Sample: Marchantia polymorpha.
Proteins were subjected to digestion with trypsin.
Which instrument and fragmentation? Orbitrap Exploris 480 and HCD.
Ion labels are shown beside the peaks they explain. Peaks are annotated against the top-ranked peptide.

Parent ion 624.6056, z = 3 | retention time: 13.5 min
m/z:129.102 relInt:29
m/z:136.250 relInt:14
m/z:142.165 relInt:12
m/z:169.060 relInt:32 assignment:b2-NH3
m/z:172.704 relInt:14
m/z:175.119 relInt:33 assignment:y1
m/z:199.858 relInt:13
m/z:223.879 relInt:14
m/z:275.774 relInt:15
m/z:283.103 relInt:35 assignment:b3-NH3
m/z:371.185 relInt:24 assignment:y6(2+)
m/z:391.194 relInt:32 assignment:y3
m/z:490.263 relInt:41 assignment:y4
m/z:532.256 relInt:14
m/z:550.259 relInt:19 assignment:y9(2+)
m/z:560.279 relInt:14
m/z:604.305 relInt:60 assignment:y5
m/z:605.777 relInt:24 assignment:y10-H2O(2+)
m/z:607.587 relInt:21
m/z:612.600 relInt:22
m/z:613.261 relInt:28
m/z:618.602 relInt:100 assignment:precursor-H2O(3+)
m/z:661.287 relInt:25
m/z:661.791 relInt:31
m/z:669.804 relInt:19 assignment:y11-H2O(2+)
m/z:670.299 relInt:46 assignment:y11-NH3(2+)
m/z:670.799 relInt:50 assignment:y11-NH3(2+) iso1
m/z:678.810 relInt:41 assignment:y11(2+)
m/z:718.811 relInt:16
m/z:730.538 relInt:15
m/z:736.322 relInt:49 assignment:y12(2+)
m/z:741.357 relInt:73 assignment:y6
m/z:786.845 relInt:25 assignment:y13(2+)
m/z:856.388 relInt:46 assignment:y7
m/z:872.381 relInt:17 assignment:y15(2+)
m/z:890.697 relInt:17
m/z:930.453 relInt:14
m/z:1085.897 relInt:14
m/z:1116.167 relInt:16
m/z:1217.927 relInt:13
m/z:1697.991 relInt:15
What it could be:
- QGNTDQEDKDHNVSER [99%]
Error: -4.9 ppm | Matched intensity: 67% | Bond coverage: 11 of 15 | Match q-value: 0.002 | Measured neutral mass: 1870.795 Da | Residues whose order the peaks leave open: G2-N3, Q6-E7, D8-K9, S14-E15